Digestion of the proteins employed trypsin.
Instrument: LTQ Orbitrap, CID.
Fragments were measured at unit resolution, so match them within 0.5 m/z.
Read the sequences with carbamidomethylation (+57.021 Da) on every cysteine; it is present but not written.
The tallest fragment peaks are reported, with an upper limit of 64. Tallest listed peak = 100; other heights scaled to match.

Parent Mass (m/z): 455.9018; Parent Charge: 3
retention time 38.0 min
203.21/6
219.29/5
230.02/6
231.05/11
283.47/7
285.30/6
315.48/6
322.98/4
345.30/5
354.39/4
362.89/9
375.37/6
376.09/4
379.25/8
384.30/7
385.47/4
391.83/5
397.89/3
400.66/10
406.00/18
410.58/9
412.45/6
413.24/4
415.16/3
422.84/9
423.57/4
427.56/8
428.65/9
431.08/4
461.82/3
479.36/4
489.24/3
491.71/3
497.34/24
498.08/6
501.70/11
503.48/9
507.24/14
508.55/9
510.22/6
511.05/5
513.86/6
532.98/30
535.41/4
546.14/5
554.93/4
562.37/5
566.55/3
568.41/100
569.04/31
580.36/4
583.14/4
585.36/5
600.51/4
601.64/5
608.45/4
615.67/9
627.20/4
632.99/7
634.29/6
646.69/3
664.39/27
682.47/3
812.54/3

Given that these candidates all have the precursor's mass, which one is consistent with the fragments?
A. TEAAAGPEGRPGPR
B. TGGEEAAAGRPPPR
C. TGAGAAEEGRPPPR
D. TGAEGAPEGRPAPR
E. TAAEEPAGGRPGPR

The answer is TEAAAGPEGRPGPR, option A.

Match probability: 98%
Fragment assignments: b2 at 231.05, y10^2 at 497.34, y11^2 at 532.98, y12^2 at 568.41